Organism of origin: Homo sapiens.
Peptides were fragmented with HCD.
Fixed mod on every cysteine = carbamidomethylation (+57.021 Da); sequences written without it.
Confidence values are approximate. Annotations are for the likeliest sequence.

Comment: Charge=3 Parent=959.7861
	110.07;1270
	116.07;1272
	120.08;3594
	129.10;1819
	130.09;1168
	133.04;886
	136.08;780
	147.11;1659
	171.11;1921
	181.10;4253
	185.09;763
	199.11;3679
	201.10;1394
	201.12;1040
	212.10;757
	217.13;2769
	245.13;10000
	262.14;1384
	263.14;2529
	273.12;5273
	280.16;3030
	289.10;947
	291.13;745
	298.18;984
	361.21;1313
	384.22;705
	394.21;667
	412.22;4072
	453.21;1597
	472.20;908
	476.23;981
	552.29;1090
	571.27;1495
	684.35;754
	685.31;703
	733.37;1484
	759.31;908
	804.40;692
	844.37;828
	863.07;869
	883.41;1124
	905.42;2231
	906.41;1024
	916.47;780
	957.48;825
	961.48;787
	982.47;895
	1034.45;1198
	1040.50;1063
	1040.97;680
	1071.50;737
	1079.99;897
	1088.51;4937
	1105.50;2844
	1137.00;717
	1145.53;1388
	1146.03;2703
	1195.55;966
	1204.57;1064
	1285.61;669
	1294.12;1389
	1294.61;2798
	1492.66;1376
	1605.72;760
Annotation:
| m/z | ion |
|---|---|
| 147.11 | y1 +K |
| 262.14 | y2 +D |
| 361.21 | y3 +V |
| 476.23 | y4 +D |
| 733.37 | y6 +KE |
| 905.42 | y8 +GD |
| 453.21 | y8^2 |
| 1034.45 | y9 +E |
| 1105.50 | y10 +A |
| 1204.57 | y11 +V |
| 1492.66 | y13 +CQ |
| 1088.51 | y20^2 |
| 1145.53 | y21^2 +N |
| 1294.12 | y24^2 +PTV |
| 863.07 | y24^3 |
| 291.13 | b2 +[Acetyl]-TF |
| 129.10 | y1-H2O |
| 130.09 | y1-NH3 |
| 1079.99 | y20-NH3^2 |
| 1285.61 | y24-NH3^2 |
| 273.12 | b2-H2O |
| 685.31 | b6-NH3 |
| 116.07 | a1 |
| 263.14 | a2 |
| 171.11 | VA internal |
| 181.10 | PT-H2O internal |
| 185.09 | PS internal |
| 199.11 | PT internal |
| 201.12 | TV internal |
| 212.10 | NP internal |
| 217.13 | FP-CO internal |
| 245.13 | FP internal |
| 280.16 | PTV-H2O internal |
| 289.10 | CQ internal |
| 298.18 | PTV internal |
| 412.22 | PTVN internal |
| 472.20 | PSTGE internal |
| 571.27 | PSTGEV internal |
| 120.08 | imm F |
| 133.04 | imm C(cam) |
| 1146.03 | y21^2+i |
| 1294.61 | y24^2+i |
Ranking: {"[Acetyl]-TFPTVNPSTGEVICQVAEGDKEDVDK": 0.99}
Theoretical neutral mass: 2876.3386 Da | From protein: Aldehyde dehydrogenase, mitochondrial (ALDH2, P05091) | Measured neutral mass: 2876.336 Da | Residues the ladder does not order: T1-F2, P3-V5, P7-I13, C14-Q15, G19-D20, K21-E22